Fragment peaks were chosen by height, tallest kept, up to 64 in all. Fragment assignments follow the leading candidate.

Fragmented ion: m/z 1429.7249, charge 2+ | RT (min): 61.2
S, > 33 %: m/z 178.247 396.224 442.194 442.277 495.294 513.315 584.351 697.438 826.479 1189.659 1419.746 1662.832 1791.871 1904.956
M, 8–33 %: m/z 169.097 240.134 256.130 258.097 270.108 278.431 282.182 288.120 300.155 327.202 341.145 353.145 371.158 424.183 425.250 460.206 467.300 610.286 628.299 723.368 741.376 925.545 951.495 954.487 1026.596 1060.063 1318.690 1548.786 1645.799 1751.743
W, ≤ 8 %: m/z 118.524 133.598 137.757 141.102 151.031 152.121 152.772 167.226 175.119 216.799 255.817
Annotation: 175.119 (y1), 442.277 (y4), 513.315 (y5), 584.351 (y6), 697.438 (y7), 826.479 (y8), 925.545 (y9), 1026.596 (y10), 1189.659 (y11), 1318.690 (y12), 1419.746 (y13), 1548.786 (y14), 1662.832 (y15), 1791.871 (y16), 1904.956 (y17), 288.120 (b3), 460.206 (b5), 628.299 (b7), 741.376 (b8), 954.487 (b10), 425.250 (y4-NH3), 1645.799 (y15-NH3), 270.108 (b3-H2O), 371.158 (b4-H2O), 442.194 (b5-H2O), 610.286 (b7-H2O), 723.368 (b8-H2O), 141.102 (internal-AP-CO), 169.097 (internal-AP), 240.134 (internal-APA), 282.182 (internal-PAI), 327.202 (internal-INV), 396.224 (internal-PAIN), 495.294 (internal-PAINV)
Putative peptide: TN(deam)ATAPAINVLENETEYTVELAAPGLR (95%)
Chemical formula: C124H200N32O45
Theoretical neutral mass: 2857.4345 Da
Bonds covered: 19 of 26
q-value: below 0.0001
Precursor neutral mass: 2857.435 Da
Order not fixed by the main ion series: T1-A3, T4-A5, P6-A7, N9-V10, P24-L26

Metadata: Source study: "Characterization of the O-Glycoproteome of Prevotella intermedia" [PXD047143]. The sample derives from Prevotella intermedia ATCC 25611 = DSM 20706. The proteins were cleaved with trypsin. Spectrometer: Orbitrap Fusion Lumos.